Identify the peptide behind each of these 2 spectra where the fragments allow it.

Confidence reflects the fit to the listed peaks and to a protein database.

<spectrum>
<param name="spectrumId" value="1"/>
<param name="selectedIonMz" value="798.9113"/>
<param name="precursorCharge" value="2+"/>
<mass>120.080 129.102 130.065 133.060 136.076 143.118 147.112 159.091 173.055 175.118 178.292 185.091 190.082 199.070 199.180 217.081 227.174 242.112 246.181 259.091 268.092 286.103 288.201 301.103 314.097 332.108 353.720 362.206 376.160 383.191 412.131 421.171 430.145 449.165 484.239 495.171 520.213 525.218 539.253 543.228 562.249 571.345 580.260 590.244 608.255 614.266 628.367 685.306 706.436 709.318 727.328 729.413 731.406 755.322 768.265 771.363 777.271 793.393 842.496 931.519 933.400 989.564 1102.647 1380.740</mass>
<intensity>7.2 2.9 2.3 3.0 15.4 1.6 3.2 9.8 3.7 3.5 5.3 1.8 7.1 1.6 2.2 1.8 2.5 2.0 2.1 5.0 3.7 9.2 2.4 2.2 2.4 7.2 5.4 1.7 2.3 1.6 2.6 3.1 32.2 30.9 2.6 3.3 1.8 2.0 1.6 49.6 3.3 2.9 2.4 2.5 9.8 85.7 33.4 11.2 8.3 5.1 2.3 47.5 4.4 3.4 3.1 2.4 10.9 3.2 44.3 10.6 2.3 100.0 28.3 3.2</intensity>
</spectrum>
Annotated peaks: 147.11 -> y1, 246.18 -> y2, 571.35 -> y5, 628.37 -> y6, 729.41 -> y7, 842.50 -> y8, 989.56 -> y9, 1102.65 -> y10, 1380.74 -> y12, 217.08 -> b2, 332.11 -> b3, 495.17 -> b4, 608.26 -> b5, 755.32 -> b6, 129.10 -> y1-H2O, 199.07 -> b2-H2O, 314.10 -> b3-H2O, 590.24 -> b5-H2O, 580.26 -> a5, 727.33 -> a6, 362.21 -> internal-FIT, 383.19 -> internal-GPEV, 120.08 -> F immonium, 136.08 -> Y immonium
Candidate peptides:
1. DTS[Formyl]YLFITGPEVVK | high, 90%
Precursor neutral mass: 1595.808 Da

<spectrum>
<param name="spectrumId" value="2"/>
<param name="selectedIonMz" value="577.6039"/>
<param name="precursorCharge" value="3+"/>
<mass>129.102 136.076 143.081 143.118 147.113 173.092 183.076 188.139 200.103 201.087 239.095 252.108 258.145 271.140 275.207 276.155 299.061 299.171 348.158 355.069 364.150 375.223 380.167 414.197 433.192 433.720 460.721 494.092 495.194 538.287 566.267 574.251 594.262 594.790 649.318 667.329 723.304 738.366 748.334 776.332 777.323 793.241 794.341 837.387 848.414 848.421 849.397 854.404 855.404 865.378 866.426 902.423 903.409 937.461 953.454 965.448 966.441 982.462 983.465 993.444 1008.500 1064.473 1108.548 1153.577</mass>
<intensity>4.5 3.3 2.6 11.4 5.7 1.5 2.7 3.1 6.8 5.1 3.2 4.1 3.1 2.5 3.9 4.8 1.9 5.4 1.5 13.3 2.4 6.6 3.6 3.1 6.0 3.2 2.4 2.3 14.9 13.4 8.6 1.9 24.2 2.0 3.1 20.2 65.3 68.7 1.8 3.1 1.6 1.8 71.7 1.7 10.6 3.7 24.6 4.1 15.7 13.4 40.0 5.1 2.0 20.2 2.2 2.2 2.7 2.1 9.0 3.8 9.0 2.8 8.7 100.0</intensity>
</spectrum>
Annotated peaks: 147.11 -> y1, 276.16 -> y2, 375.22 -> y3, 538.29 -> y4, 667.33 -> y5, 738.37 -> y6, 866.43 -> y7, 433.72 -> y7++, 937.46 -> y8, 1008.50 -> y9, 837.39 -> y14++, 252.11 -> b2, 380.17 -> b3, 495.19 -> b4, 594.26 -> b5, 723.30 -> b6, 794.34 -> b7, 865.38 -> b8, 433.19 -> b8++, 993.44 -> b9, 1064.47 -> b10, 129.10 -> y1-H2O, 258.15 -> y2-H2O, 649.32 -> y5-H2O, 848.41 -> y7-H2O, 849.40 -> y7-NH3, 460.72 -> y8-NH3++, 239.10 -> b4-H2O++, 776.33 -> b7-H2O, 566.27 -> a5, 965.45 -> a9, 143.08 -> internal-AA, 173.09 -> internal-EA-CO, 183.08 -> internal-EA-H2O, 200.10 -> internal-AQ, 201.09 -> internal-EA, 271.14 -> internal-AAQ, 364.15 -> internal-AEY, 136.08 -> Y immonium
Candidate peptides:
1. GH[Carbamidomethyl]QDVEAAQAEYVEK | moderate, 75%
2. [Carbamidomethyl]-GHQDVEAAQAEYVEK | very low, 15%
The peaks do not settle the modification site.
Precursor neutral mass: 1729.790 Da

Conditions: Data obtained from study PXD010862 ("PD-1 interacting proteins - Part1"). The sample under study is from Mus musculus. Proteins were digested with trypsin. Data were collected on Orbitrap Fusion Lumos. Fragments with a clear isotope pattern were recalculated as singly charged ions.